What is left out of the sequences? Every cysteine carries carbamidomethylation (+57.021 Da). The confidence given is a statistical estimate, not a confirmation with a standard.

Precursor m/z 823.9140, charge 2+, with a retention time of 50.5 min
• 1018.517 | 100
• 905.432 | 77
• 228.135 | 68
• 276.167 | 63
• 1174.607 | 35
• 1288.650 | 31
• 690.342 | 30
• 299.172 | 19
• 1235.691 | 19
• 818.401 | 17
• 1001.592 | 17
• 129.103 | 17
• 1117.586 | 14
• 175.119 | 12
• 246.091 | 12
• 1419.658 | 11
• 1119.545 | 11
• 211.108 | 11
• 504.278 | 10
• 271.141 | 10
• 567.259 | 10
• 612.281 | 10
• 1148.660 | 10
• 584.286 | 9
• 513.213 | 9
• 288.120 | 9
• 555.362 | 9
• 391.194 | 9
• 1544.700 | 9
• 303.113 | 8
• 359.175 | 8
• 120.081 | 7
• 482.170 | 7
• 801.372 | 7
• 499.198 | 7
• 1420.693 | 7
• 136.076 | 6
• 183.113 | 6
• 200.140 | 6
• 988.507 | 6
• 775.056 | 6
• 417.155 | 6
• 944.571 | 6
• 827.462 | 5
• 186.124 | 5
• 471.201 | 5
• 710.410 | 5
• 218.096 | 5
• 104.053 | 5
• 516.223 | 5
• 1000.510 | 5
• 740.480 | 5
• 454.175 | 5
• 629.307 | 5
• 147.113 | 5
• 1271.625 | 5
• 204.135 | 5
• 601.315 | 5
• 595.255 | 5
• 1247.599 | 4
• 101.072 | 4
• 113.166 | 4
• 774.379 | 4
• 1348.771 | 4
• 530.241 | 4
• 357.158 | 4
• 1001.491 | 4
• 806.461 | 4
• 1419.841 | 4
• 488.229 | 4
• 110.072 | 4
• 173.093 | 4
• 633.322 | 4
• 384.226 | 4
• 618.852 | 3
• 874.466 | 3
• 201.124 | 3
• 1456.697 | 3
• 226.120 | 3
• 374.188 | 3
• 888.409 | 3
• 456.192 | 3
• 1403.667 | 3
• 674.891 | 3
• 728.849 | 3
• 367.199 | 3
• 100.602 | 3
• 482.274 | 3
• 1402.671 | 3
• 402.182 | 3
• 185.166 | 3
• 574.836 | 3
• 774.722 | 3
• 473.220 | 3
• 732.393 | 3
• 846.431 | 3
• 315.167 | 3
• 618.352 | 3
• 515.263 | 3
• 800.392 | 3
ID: INMNGVLSQGELDTR (99%)
PTMs: none
Chemical formula: C67H115N21O25S
Calculated mass: 1645.8094 Da
Error: +2.5 ppm
Matched intensity: 65%
Cleavages seen: 13 of 14
Protein match: Ubiquitin-conjugating enzyme E2 variant 1-like (LOC116297361, A0A6P8I8M2)
Precursor neutral mass: 1645.813 Da
Identified fragments:
mz,ion
101.07,immonium Q
104.05,immonium M
175.12,y1
183.11,int. LS-H2O
200.14,a2
201.12,int. LS
211.11,b2-NH3
218.10,int. NM-CO
228.14,b2
246.09,int. NM
271.14,int. NGV
276.17,y2
303.11,int. MNG
359.18,b3
384.23,int. NGVL
391.19,y3
402.18,int. MNGV
417.16,int. NMNG
456.19,b4-NH3
473.22,b4
504.28,y4
513.21,b5-NH3
530.24,b5
601.32,a6
612.28,b6-NH3
629.31,b6
633.32,y5
690.34,y6
800.39,y7-H2O
801.37,y7-NH3
818.40,y7
888.41,y8-NH3
905.43,y8
1000.51,y9-H2O
1001.49,y9-NH3
1018.52,y9
1117.59,y10
1174.61,y11
1271.63,y12-NH3
1288.65,y12
1402.67,y13-NH3
1403.67,y13-NH3 iso1

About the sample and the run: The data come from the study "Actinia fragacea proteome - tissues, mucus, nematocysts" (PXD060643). Source organism: Actinia fragacea. Proteome survey of the sea anemone Actinia fragacea, comparing the venomous nematocyst extract with four tissues (acrorhagi, tentacles, mesenteric filaments, column) and mucus secretion. Nematocysts were isolated from pooled tentacles of specimen batches, and tissues and mucus were dissected from three specimens, to catalogue toxins, antimicrobial peptides and other bioactive proteins. Sample details: extract: SDT buffer protein extract, trypsin digest. Enzyme: trypsin. These are HCD spectra acquired on Q Exactive HF.